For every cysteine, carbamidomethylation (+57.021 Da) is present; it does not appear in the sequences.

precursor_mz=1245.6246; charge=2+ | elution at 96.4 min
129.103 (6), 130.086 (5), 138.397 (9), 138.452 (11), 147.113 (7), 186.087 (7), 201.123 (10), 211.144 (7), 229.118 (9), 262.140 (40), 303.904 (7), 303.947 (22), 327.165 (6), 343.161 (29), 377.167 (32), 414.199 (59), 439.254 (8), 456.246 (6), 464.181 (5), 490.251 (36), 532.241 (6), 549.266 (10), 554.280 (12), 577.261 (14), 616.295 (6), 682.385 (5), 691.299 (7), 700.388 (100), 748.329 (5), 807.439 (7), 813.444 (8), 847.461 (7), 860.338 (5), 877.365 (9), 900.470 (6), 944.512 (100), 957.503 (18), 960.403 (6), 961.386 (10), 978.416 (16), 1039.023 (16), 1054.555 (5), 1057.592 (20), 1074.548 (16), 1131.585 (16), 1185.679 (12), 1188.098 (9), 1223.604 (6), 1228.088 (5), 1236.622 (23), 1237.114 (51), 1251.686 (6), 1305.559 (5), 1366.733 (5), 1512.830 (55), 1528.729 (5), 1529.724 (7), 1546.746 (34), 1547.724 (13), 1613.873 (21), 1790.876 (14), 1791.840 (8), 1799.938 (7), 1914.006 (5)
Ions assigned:
147.113,y1
262.140,y2
377.167,y3
490.251,y4
700.388,y6
847.461,y7
944.512,y8
1057.592,y9
1185.679,y10
1512.830,y13
1613.873,y14
807.439,y14^2
1799.938,y16
900.470,y16^2
1914.006,y17
957.503,y17^2
1039.023,y18^2
1074.548,y19^2
1131.585,y20^2
1188.098,y21^2
229.118,b2
343.161,b3
414.199,b4
577.261,b5
691.299,b6
748.329,b7
877.365,b8
978.416,b9
1305.559,b12
1546.746,b14
1790.876,b16
129.103,y1-18
130.086,y1-17
682.385,y6-18
860.338,b8-17
960.403,b9-18
961.386,b9-17
1528.729,b14-18
1529.724,b14-17
201.123,a2
549.266,a5
1236.622,precursor-18^2
1237.114,precursor-17^2
186.087,internal-NA
211.144,internal-LP
439.254,internal-PIID
456.246,internal-PTEK
464.181,internal-YNGE
554.280,internal-PIIDD
Match: DINAYNGETPTEKLPFPIIDDK - 99%
PTMs: none
Formula: C112H172N26O38
Calculated mass: 2489.2326 Da
Cleavages seen: 18 of 21
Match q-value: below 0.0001
Protein match: Peroxiredoxin-6 (Prdx6, O08709)
Location: 85-106
Residues the ladder does not order: P10-E12, P17-I18

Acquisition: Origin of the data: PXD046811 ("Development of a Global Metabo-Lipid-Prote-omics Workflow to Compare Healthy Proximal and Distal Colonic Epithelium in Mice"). Taxonomy: Mus musculus. The digest was prepared with trypsin. Tandem mass spectra were obtained on Q Exactive HF-X by means of HCD fragmentation.